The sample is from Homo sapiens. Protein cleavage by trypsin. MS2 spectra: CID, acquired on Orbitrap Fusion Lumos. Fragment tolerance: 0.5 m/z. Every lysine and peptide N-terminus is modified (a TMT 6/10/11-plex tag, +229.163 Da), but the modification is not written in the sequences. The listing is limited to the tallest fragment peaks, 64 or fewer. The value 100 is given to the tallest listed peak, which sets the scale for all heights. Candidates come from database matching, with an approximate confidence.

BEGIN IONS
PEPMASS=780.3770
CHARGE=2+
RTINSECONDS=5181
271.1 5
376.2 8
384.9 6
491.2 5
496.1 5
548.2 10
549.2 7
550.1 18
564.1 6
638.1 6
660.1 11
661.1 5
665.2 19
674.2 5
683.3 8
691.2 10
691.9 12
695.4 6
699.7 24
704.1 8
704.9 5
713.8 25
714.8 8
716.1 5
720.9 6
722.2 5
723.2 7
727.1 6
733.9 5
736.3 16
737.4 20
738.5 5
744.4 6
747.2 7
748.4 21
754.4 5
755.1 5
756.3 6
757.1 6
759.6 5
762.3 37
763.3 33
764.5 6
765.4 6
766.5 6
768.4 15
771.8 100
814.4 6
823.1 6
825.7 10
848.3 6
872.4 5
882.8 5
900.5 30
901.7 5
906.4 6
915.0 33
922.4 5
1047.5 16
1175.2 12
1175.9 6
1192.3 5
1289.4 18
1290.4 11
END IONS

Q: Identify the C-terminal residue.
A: Aspartate [D].

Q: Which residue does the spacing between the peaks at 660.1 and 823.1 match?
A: The spacing comes out at 163.0. That corresponds to tyrosine (Y), residue mass 163.1.

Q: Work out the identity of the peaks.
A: b_6 = 900.5; b_10(2+) = 713.8; b_5 = 737.4; b_9 = 1289.4; b_7 = 1047.5; y_5 = 660.1; b_9 iso1 = 1290.4; y_6 = 823.1; y_3 = 384.9; b_4 = 638.1; b_5 iso1 = 738.5; y_4-NH3 = 496.1; y_7 = 922.4; y_2 = 271.1; a_6 = 872.4; b_3 = 491.2; y_5 iso1 = 661.1

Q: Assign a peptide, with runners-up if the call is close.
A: GFGFVYFQNHD (99%)

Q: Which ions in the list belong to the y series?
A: y2, y3, y5, y6 and y7.

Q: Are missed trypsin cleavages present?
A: No missed cleavages.

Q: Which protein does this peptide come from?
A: Heterogeneous nuclear ribonucleoprotein A0 (HNRNPA0, Q13151), residues 140 to 150.